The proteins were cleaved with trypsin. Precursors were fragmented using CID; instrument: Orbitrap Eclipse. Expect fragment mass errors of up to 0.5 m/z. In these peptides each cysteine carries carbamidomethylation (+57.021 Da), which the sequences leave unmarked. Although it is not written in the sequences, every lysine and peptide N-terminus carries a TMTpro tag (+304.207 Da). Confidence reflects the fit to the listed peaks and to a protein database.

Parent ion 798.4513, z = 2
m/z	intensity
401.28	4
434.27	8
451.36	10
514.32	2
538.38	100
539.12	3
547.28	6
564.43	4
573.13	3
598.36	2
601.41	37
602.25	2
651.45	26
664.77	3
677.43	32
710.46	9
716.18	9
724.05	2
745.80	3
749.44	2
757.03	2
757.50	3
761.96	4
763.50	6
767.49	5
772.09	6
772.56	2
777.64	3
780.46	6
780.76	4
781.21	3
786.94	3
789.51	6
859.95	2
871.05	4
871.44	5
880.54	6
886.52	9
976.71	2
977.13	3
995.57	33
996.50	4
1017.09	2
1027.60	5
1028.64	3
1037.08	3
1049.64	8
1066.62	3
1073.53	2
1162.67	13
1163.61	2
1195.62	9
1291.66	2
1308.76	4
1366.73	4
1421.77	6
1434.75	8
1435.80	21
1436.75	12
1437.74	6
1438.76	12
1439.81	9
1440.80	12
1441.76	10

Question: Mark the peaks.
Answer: y5 (601.41), b6 (995.57), y10 (1162.67), b8 (1195.62), b3 (710.46), y8 (886.52), y9 (1049.64), b1 (434.27), b10 (1421.77), b2 (547.28), b5 (880.54), prec-H2O++ (789.51), b4 (767.49), y3 (401.28), b9 (1308.76), b6 isotope (996.50), b7 (1066.62), y5 isotope (602.25), b4-H2O (749.44), y10 isotope (1163.61)

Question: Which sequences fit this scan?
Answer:
#1 ELYGIDAEILR (0.99)